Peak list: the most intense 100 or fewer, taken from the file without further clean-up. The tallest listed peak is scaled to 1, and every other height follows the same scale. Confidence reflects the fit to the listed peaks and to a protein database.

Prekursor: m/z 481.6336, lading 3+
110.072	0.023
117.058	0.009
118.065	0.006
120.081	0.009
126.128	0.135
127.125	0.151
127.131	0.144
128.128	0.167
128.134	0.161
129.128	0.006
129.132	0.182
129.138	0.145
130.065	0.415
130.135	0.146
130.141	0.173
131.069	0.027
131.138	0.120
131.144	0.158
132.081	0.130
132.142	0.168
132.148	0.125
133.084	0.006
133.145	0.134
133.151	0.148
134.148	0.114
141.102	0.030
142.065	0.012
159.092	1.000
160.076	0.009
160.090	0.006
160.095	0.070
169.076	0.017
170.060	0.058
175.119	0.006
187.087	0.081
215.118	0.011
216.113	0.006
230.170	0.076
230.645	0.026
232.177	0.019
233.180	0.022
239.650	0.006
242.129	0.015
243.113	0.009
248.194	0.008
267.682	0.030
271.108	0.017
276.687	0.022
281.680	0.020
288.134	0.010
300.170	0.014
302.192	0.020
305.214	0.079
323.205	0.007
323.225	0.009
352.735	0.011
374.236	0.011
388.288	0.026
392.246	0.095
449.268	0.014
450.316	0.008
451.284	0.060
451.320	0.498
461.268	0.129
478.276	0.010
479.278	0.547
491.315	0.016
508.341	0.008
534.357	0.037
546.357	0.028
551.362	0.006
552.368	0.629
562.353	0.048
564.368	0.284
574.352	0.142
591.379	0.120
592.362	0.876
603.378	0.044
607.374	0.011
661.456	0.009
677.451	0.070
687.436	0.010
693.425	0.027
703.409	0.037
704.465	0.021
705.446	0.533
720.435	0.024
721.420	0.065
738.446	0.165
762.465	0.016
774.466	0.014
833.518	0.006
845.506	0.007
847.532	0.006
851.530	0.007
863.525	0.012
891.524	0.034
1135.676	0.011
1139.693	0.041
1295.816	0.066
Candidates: {"[+304.2071]-SSILWTK[+304.2071]": 0.99}
Modifications: a TMTpro tag on the N-terminus and a TMTpro tag on K7; Molecular formula: C55[13C]14H113N11[15N]4O17; Precursor mass error: -0.0 ppm; Intensity explained: 82%; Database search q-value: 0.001; Precursor neutral mass: 1441.879 Da
Identified fragments: 451.320 = y1, 552.368 = y2, 276.687 = y2++, 738.446 = y3, 851.530 = y4, 392.246 = b1, 479.278 = b2, 592.362 = b3, 705.446 = b4, 891.524 = b5, 534.357 = y2-H2O, 267.682 = y2-H2O++, 720.435 = y3-H2O, 721.420 = y3-NH3, 833.518 = y4-H2O, 461.268 = b2-H2O, 574.352 = b3-H2O, 687.436 = b4-H2O, 451.284 = a2, 564.368 = a3, 677.451 = a4, 863.525 = a5, 288.134 = WT internal, 300.170 = LW internal, 159.092 = immonium W, 305.214 = intact tag, 126.128 = reporter ion, 127.125 = reporter ion, 127.131 = reporter ion, 128.128 = reporter ion, 128.134 = reporter ion, 129.128 = reporter ion, 129.132 = reporter ion, 129.138 = reporter ion, 130.135 = reporter ion, 130.141 = reporter ion, 131.138 = reporter ion, 131.144 = reporter ion, 132.142 = reporter ion, 132.148 = reporter ion, 133.145 = reporter ion, 133.151 = reporter ion, 134.148 = reporter ion, 160.095 = immonium W 13C

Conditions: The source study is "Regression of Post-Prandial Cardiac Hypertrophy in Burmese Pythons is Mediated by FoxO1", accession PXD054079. The sample derives from Python bivittatus. Experimental condition: material: heart ventricle tissue; mixed: pooled feeding timepoints (TMT multiplex). The proteins were cleaved with trypsin. Instrument for these spectra: Q Exactive HF-X. Where isotope peaks gave a fragment's charge, it was converted to its singly charged m/z.